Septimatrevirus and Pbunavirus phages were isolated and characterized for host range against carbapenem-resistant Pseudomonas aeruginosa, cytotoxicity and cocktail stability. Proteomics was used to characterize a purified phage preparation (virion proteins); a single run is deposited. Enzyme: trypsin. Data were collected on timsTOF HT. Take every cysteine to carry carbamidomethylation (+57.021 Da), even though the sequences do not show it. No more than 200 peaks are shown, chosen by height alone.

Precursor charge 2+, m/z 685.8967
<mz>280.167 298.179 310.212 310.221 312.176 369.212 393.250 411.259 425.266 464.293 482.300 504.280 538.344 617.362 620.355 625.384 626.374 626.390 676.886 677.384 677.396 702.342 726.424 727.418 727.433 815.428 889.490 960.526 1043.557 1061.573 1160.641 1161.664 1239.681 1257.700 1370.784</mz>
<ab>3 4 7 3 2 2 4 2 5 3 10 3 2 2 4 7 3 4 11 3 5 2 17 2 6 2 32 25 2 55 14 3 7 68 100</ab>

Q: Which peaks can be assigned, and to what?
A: 310.212 -> b3 | 312.176 -> y2 | 369.212 -> int(PVTA) | 393.250 -> b4-H2O | 411.259 -> b4 | 425.266 -> y3 | 464.293 -> b5-H2O | 482.300 -> b5 | 538.344 -> y4 | 620.355 -> y11-H2O 2+ | 625.384 -> y5 | 626.390 -> y5 13C | 676.886 -> precursor-H2O 2+ | 677.384 -> precursor-H2O 2+ 13C | 726.424 -> y6 | 727.433 -> y6 13C | 815.428 -> b8-H2O | 889.490 -> y7 | 960.526 -> y8 | 1043.557 -> y9-H2O | 1061.573 -> y9 | 1160.641 -> y10 | 1239.681 -> y11-H2O | 1257.700 -> y11 | 1370.784 -> precursor

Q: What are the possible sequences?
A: LPVTAYTSILHR (99%)

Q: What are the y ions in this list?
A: y2, y3, y4, y5, y6, y7, y8, y9, y10 and y11.

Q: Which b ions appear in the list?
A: b3, b4 and b5.

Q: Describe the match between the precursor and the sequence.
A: Calculated m/z 685.8932 implies an error of +5.1 ppm.